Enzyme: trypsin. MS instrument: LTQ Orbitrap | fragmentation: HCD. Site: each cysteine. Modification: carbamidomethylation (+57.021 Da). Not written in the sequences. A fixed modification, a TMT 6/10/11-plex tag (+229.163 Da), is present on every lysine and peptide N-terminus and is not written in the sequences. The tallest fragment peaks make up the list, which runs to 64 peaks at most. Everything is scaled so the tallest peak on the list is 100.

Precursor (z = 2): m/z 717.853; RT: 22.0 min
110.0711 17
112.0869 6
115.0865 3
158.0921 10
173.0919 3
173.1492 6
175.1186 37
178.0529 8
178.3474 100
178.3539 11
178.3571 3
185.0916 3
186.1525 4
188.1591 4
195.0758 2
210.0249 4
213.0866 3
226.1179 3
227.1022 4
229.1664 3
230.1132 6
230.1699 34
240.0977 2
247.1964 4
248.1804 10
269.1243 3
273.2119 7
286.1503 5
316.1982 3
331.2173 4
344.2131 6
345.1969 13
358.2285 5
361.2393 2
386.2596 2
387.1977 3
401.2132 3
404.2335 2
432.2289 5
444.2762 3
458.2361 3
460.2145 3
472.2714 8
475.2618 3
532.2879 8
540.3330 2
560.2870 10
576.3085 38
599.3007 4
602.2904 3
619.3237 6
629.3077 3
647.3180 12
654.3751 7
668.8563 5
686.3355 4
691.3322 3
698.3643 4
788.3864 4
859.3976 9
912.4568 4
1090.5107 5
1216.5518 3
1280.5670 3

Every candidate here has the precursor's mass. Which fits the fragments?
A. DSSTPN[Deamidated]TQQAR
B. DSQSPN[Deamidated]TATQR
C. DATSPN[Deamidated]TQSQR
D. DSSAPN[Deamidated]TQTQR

Candidate B. Count the b and y ions that match: 4 for A, 11 for B, 4 for C and 5 for D.

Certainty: very strong
Annotated peaks: 112.09 R-17 immonium, 158.09 y1-17, 175.12 y1, 230.17 intact tag, 286.15 y2-17, 345.20 b1, 387.20 y3-17, 404.23 a2, 432.23 b2, 458.24 y4-17, 475.26 y4, 532.29 a3, 560.29 b3, 576.31 y5, 619.32 a4, 629.31 b4-18, 647.32 b4, 691.33 y6, 788.39 y7, 859.40 b6, 1090.51 y10